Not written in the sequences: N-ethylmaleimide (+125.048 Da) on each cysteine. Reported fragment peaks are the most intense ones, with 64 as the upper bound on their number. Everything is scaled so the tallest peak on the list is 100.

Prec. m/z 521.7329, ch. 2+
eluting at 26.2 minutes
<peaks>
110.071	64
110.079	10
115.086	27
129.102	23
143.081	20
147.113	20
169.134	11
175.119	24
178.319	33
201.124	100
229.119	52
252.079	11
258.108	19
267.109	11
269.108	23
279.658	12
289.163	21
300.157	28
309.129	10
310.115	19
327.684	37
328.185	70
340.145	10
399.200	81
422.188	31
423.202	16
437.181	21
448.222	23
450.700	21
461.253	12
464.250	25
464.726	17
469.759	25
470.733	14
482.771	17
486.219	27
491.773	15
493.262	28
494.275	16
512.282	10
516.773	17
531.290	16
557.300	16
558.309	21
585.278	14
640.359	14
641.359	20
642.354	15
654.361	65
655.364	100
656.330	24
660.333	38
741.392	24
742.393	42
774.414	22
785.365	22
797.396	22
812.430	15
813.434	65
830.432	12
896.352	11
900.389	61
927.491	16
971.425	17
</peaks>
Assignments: 147.113 (y1 +K), 448.222 (y3 +WD), 585.278 (y4 +H), 785.365 (y6 +EA), 900.389 (y7 +D), 450.700 (y7^2+), 971.425 (y8 +A), 486.219 (y8^2+), 143.081 (b2 +AA), 258.108 (b3 +D), 896.352 (b8), 129.102 (y1-18), 115.086 (a2), 110.071 (immonium H)
Plausible peptides:
1. AADEAHWDK (prob. 0.98)
Modified residues: none; Theoretical neutral mass: 1041.4516 Da; Precursor error: -0.3 ppm; Share of listed intensity explained: 21%; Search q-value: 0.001; Precursor neutral mass: 1041.451 Da; Specificity: one end was not made by the enzyme; Order not fixed by the main ion series: E4-A5, W7-D8

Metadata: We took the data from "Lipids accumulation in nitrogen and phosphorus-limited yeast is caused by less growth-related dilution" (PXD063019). The study covers Yarrowia lipolytica and Rhodotorula toruloides. Sample conditions: strain: IFO0880; material: cells; method: label-free data-dependent acquisition, Orbitrap Fusion Lumos. The peptides come from proteins digested with trypsin. For these spectra the fragmentation method was HCD.